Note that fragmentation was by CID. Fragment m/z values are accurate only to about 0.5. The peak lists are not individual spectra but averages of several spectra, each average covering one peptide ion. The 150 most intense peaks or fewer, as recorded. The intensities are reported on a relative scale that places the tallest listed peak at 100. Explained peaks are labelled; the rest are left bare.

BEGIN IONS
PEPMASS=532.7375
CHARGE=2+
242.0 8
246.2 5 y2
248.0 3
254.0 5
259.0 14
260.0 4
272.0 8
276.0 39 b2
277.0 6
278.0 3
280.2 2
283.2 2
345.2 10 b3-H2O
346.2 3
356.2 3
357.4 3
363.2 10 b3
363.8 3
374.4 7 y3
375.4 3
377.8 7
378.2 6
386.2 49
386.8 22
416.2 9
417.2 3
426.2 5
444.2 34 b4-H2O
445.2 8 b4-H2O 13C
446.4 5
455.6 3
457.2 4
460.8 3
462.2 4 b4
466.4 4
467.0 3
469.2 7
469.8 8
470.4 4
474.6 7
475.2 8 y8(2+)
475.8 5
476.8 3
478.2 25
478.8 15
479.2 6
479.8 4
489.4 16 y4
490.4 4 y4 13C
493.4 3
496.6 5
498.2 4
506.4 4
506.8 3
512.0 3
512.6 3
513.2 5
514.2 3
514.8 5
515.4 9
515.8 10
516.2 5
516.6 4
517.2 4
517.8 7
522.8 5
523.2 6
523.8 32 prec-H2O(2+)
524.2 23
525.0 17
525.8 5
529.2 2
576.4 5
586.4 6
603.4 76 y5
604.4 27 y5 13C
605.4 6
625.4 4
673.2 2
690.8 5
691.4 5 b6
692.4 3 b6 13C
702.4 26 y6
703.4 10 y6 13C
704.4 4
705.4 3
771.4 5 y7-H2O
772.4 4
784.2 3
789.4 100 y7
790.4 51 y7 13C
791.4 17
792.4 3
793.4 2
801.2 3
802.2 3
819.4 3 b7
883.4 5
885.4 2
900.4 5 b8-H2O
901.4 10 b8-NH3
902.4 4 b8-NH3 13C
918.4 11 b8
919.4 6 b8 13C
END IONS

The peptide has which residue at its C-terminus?
The residue is lysine (K).

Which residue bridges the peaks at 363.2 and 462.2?
The distance between the peaks is 99.0, which fits the residue mass of valine (V), 99.1.

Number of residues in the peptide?
It contains 9 residues.

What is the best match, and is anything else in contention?
DC[Carbamidomethyl]SVNDQVK
Confidence: secure
Competing matches: none close